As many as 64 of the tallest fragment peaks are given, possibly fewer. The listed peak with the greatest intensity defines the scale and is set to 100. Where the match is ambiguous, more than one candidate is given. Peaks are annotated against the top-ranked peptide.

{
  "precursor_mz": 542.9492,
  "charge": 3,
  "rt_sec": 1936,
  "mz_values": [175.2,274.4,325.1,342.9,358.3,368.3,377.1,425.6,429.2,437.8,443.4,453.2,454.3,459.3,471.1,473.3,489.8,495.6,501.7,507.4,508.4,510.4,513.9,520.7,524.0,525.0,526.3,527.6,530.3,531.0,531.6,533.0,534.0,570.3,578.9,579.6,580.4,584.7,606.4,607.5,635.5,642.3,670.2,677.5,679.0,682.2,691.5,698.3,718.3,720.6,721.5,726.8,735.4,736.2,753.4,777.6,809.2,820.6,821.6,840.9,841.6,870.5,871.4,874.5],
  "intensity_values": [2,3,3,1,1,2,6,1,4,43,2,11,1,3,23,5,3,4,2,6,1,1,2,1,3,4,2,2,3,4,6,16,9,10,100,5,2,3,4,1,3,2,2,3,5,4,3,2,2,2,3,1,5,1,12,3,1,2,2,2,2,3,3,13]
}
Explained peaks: 175.2: y_1+, 459.3: y_4+, 606.4: y_5+, 874.5: y_8+, 437.8: y_8++, 473.3: y_9++, 530.3: y_10++, 578.9: y_11++, 635.5: y_12++, 679.0: y_13++, 471.1: b_5+, 753.4: b_8+, 677.5: b_14++, 453.2: b_5-H2O+, 735.4: b_8-H2O+, 570.3: y_11-NH3++ or y_11-H2O++, 454.3: b_5-H2O+ iso1, 607.5: y_5+ iso1, 736.2: b_8-H2O+ iso1
Putative peptide: AAQSLPNAPGNFNAVR
Certainty: high
Chemical formula: C70H111N23O22
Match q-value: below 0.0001

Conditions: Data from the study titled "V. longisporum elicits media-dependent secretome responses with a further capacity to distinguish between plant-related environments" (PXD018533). The specimen is from Verticillium longisporum. Experimental condition: strain: Vl43; material: culture supernatant (exoproteome); medium: simulated xylem medium; time: 4 days in test medium after 4 days pre-culture. The digestion used trypsin. Fragmentation by CID; spectra measured on LTQ Orbitrap Velos. The fragment scans are low resolution (about ±0.5 m/z).